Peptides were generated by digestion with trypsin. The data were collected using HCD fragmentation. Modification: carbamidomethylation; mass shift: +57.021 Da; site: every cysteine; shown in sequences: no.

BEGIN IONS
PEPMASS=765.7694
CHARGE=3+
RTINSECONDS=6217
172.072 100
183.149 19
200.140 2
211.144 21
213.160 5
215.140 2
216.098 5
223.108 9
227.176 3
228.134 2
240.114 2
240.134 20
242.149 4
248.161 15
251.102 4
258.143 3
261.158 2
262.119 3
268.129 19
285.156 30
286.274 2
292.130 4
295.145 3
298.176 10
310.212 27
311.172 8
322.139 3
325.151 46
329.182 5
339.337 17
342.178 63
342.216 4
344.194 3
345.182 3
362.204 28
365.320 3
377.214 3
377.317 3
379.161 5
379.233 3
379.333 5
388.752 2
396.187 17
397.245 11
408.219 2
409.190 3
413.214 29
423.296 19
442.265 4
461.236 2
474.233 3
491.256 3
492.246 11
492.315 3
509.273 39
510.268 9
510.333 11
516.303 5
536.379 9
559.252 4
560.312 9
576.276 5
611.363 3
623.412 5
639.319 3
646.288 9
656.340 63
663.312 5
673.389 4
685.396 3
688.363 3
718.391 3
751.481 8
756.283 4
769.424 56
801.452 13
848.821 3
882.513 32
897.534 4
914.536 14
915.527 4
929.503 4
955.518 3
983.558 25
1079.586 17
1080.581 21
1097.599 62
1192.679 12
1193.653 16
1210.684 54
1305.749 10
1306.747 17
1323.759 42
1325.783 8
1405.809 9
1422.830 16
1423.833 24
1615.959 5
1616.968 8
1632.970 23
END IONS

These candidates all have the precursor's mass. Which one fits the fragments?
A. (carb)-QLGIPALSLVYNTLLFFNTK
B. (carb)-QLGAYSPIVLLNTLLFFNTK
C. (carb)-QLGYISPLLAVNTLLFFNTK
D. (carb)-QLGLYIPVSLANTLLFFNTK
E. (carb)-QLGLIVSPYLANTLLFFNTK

Pick B, (carb)-QLGAYSPIVLLNTLLFFNTK. Matched b and y ion counts: 11 for A, 18 for B, 11 for C, 11 for D and 11 for E.

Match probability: 90%
Identified fragments: 248.161 -> y2+ | 362.204 -> y3+ | 509.273 -> y4+ | 656.340 -> y5+ | 769.424 -> y6+ | 882.513 -> y7+ | 983.558 -> y8+ | 1097.599 -> y9+ | 1210.684 -> y10+ | 1323.759 -> y11+ | 1422.830 -> y12+ | 1632.970 -> y14+ | 172.072 -> b1+ | 285.156 -> b2+ | 342.178 -> b3+ | 413.214 -> b4+ | 576.276 -> b5+ | 663.312 -> b6+ | 344.194 -> y3-H2O+ | 491.256 -> y4-H2O+ | 492.246 -> y4-NH3+ | 639.319 -> y5-NH3+ | 1079.586 -> y9-H2O+ | 1080.581 -> y9-NH3+ | 1192.679 -> y10-H2O+ | 1193.653 -> y10-NH3+ | 1305.749 -> y11-H2O+ | 1306.747 -> y11-NH3+ | 1405.809 -> y12-NH3+ | 1615.959 -> y14-NH3+ | 268.129 -> b2-NH3+ | 325.151 -> b3-NH3+ | 396.187 -> b4-NH3+ | 559.252 -> b5-NH3+ | 646.288 -> b6-NH3+ | 183.149 -> int(PI-CO) | 200.140 -> int(LN-CO) | 211.144 -> int(PI) | 213.160 -> int(IV) | 215.140 -> int(TL) | 216.098 -> int(NT) | 223.108 -> int(YS-CO) | 227.176 -> int(LL) | 228.134 -> int(LN) | 242.149 -> int(LGA) | 251.102 -> int(YS) | 261.158 -> int(LF) | 262.119 -> int(FN) | 292.130 -> int(GAY) | 295.145 -> int(FF) | 298.176 -> int(SPI) | 310.212 -> int(PIV) | 311.172 -> int(LNT-H2O) | 322.139 -> int(AYS) | 329.182 -> int(LNT) | 379.161 -> int(GAYS) | 397.245 -> int(SPIV) | 409.190 -> int(FFN) | 423.296 -> int(PIVL) | 442.265 -> int(LLNT) | 461.236 -> int(YSPI) | 536.379 -> int(PIVLL) | 1423.833 -> y12+ M+1 | 1616.968 -> y14-NH3+ M+1